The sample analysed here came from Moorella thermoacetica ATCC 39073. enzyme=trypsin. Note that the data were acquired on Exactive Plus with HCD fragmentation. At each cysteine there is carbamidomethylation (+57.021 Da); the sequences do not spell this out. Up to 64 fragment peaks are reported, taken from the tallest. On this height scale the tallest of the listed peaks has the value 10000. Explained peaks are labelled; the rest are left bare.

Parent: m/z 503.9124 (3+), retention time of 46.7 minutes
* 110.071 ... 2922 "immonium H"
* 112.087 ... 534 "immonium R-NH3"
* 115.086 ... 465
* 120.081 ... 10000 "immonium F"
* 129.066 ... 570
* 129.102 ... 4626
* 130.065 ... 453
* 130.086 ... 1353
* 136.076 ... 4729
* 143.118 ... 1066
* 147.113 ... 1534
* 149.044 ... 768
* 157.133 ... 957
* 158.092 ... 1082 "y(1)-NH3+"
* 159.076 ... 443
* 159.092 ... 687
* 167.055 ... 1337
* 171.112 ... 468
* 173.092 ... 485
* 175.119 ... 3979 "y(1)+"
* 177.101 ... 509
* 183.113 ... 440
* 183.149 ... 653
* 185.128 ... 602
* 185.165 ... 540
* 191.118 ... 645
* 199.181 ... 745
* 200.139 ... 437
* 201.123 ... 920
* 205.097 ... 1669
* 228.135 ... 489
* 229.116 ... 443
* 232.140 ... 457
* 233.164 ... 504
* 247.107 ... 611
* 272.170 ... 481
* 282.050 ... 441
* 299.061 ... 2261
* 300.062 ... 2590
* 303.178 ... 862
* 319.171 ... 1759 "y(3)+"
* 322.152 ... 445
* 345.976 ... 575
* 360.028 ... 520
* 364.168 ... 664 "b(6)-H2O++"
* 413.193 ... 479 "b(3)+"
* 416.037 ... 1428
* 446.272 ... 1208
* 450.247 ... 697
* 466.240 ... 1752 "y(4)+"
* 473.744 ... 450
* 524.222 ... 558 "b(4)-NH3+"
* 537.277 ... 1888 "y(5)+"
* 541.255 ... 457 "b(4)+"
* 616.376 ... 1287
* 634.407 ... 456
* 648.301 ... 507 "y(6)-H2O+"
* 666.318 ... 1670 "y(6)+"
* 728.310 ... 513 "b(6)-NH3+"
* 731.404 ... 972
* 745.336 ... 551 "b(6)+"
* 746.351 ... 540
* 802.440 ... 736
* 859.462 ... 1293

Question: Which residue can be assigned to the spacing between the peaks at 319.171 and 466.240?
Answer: Here the gap is 147.069, a match for phenylalanine (F) with its residue mass of 147.068.

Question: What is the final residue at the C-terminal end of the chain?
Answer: Arginine (R).

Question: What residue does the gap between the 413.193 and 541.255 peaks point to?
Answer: The gap equals 128.062 and corresponds to glutamine (Q), which has a residue mass of 128.059.

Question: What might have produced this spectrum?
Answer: QFHQFGVEAFGSR - 0.99

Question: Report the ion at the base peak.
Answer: m/z: 120.081 | Ion: immonium F | Description: the immonium ion of phenylalanine